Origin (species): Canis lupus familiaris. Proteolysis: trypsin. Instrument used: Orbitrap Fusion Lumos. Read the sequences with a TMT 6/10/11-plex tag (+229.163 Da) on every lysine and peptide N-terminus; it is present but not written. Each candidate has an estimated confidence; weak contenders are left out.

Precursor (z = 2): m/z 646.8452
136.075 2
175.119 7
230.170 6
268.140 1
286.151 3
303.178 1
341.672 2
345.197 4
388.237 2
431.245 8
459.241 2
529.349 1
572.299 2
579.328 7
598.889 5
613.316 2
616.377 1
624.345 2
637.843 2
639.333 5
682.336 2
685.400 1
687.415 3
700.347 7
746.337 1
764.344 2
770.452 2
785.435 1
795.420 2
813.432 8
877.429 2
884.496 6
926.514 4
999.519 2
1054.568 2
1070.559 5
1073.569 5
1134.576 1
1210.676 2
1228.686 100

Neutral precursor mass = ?
1291.676 Da, calculated as (m/z − 1.00728) × 2.

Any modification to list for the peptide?
Yes, list oxidation on M3.

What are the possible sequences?
DNM[Oxidation]ASLIQR [almost certain]

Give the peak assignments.
b6-CH4SO: 813.432
a2: 431.245
y1: 175.119
b5-CH4SO: 700.347
cleaved tag: 230.170
y8-CH4SO: 884.496
b1: 345.197
b7-CH4SO: 926.514
y6: 687.415
y2-NH3: 286.151
b4-CH4SO: 613.316
y7-CH4SO: 770.452
prec-H2O++: 637.843
b2: 459.241
b8-CH4SO: 1054.568
b6: 877.429
b5: 764.344
y2: 303.178
b5-H2O: 746.337
y5: 616.377
y4: 529.349

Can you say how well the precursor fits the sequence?
By calculation the m/z is 646.8451, which means an error of +0.1 ppm.

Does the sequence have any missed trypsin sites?
There are none.

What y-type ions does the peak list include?
y1, y2, y4, y5 and y6.

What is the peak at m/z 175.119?
The peak at m/z 175.119 comes from y1, that is, the last residue (R), charge 1+.